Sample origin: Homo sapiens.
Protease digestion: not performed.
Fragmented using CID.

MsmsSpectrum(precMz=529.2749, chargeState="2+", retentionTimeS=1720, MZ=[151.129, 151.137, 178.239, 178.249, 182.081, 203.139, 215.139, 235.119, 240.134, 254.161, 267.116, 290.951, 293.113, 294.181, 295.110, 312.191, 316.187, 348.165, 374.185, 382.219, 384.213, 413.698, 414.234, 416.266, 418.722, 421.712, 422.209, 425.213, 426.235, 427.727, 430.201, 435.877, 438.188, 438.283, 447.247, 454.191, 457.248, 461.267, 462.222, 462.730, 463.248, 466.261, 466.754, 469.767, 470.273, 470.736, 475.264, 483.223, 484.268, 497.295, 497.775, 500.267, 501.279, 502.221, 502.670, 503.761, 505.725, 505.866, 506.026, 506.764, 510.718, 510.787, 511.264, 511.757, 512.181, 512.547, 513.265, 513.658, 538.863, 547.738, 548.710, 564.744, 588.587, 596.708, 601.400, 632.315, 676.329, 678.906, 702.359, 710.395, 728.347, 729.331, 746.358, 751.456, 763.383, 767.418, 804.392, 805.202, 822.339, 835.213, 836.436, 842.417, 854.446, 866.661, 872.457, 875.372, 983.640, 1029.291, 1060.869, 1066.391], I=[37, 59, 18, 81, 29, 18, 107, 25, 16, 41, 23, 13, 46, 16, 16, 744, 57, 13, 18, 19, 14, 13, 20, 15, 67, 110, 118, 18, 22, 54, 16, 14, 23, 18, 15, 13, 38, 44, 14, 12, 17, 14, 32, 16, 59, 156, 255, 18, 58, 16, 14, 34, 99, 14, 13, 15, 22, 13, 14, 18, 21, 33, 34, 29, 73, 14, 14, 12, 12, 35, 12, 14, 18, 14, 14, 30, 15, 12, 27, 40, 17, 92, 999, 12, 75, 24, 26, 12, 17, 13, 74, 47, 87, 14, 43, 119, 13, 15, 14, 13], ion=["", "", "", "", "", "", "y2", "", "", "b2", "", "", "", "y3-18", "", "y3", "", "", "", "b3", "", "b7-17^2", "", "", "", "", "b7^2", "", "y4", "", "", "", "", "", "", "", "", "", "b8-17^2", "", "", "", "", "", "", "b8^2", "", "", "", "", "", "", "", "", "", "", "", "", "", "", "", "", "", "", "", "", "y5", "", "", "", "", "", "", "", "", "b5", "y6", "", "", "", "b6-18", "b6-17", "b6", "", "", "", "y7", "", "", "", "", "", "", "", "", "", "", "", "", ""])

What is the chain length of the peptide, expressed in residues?
Residue count: 9.

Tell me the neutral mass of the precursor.
Multiplying (m/z − 1.00728) by 2 gives a neutral mass of 1056.535 Da.

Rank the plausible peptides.
RPQYSNPPV, probability 99%
Probable second peptide in the scan: PRIASNAGSIA, charge 2, m/z 528.79; its peaks: y2 203.139, b4 438.283, b7 710.395, b8 767.418, b9 854.446